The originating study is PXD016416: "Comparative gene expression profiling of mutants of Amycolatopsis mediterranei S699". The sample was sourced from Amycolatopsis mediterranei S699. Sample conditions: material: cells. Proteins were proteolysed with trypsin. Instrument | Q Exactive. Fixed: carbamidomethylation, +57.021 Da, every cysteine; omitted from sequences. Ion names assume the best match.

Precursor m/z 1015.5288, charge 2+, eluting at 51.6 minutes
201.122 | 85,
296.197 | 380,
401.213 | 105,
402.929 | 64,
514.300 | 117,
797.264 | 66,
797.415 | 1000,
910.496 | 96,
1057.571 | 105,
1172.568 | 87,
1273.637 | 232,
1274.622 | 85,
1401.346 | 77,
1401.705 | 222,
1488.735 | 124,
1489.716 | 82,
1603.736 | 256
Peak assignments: y3 +PER (401.213), y4 +L (514.300), y7 +PGE (797.415), y8 +L (910.496), y9 +F (1057.571), y11 +TD (1273.637), y13 +GA (1401.705), y14 +S (1488.735), y15 +D (1603.736), b2 +VT (201.122), b3-H2O (296.197)
Interpretation: VTIIDSGATDFLPGELPER, almost certain
Formula: C90H144N22O31; Theoretical neutral mass: 2029.0368 Da; Precursor mass error: +3.1 ppm; Intensity explained: 85%; Organism: Amycolatopsis mediterranei; Neutral mass: 2029.043 Da; Order not fixed by the main ion series: V1-T2, G7-A8, T9-D10, P13-E15, P17-R19